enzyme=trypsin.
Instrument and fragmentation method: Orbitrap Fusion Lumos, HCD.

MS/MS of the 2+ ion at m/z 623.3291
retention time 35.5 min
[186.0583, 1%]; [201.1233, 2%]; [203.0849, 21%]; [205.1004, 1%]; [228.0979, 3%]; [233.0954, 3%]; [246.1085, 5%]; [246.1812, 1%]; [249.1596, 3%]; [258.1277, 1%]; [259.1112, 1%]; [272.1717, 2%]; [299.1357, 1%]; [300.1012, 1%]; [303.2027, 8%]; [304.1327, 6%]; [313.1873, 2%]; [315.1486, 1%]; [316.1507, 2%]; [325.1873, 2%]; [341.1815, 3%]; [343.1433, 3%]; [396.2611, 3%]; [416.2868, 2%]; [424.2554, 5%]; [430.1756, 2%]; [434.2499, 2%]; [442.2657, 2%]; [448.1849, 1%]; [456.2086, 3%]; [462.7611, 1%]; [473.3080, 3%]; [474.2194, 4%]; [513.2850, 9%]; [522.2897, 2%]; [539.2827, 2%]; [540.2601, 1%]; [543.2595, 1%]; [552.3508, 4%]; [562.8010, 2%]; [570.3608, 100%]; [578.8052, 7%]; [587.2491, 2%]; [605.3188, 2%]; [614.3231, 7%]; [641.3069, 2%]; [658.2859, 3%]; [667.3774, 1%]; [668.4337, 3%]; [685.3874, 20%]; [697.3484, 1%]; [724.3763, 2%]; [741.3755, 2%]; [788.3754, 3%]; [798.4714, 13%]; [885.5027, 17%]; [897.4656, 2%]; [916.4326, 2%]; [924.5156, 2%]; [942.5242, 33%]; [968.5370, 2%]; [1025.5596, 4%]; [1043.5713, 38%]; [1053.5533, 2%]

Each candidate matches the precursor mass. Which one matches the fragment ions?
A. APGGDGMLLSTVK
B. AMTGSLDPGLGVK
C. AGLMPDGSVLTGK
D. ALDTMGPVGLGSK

Answer: B

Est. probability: 99%
Peak assignments: SL internal (201.1233) | b2 (203.0849) | MT-CO internal (205.1004) | TGS-H2O internal (228.0979) | MT internal (233.0954) | TGS internal (246.1085) | y2 (246.1812) | y3 (303.2027) | b3 (304.1327) | SLD internal (316.1507) | PGLG internal (325.1873) | b4-H2O (343.1433) | y4 (416.2868) | PGLGV internal (424.2554) | b5-H2O (430.1756) | y9-H2O 2+ (434.2499) | b5 (448.1849) | y10-H2O 2+ (462.7611) | y5 (473.3080) | y11-H2O 2+ (513.2850) | y11 2+ (522.2897) | b6-H2O (543.2595) | y6 (570.3608) | y12-H2O 2+ (578.8052) | prec-H2O 2+ (614.3231) | b7-H2O (658.2859) | y7-H2O (667.3774) | y7 (685.3874) | y8 (798.4714) | y9 (885.5027) | y10-H2O (924.5156) | y10 (942.5242) | y11-H2O (1025.5596) | y11 (1043.5713)